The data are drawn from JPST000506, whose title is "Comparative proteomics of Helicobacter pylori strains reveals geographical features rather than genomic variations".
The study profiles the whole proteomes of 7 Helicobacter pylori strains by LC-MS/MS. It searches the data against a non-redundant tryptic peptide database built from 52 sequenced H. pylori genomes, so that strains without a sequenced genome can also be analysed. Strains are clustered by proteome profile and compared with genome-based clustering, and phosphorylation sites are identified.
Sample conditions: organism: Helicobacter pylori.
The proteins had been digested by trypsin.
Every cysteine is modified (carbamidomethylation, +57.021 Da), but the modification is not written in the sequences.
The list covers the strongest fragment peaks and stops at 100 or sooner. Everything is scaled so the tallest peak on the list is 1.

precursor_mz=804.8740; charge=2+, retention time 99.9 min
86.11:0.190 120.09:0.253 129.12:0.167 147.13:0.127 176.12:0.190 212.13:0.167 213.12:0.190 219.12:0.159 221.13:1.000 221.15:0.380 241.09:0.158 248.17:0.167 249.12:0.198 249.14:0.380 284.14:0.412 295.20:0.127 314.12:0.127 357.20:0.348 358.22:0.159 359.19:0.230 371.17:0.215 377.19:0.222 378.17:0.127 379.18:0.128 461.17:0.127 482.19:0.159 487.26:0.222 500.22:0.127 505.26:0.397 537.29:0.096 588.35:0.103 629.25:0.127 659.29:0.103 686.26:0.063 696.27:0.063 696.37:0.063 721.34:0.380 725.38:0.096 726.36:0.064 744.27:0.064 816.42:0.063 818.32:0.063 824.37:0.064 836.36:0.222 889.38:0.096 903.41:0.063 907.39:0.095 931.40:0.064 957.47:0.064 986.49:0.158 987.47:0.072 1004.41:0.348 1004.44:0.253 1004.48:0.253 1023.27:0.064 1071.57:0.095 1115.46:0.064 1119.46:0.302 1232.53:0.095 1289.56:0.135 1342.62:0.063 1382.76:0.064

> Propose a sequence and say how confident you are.
1. TFAGIDPADSEEQTK (confidence 99%)

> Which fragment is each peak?
248.17 y2, 249.12 b2, 359.19 y3-NH3, 487.26 y4-H2O, 505.26 y4, 721.34 y6, 836.36 y7, 889.38 y8-H2O, 907.39 y8, 1004.44 y9, 1119.46 y10, 1342.62 y13-H2O

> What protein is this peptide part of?
Fumarate reductase flavoprotein subunit (frdA, Q9ZMP0, Helicobacter pylori), residues 351 to 365.

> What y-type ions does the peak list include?
y2, y4, y6, y7, y8, y9 and y10.

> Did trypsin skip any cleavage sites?
There are none.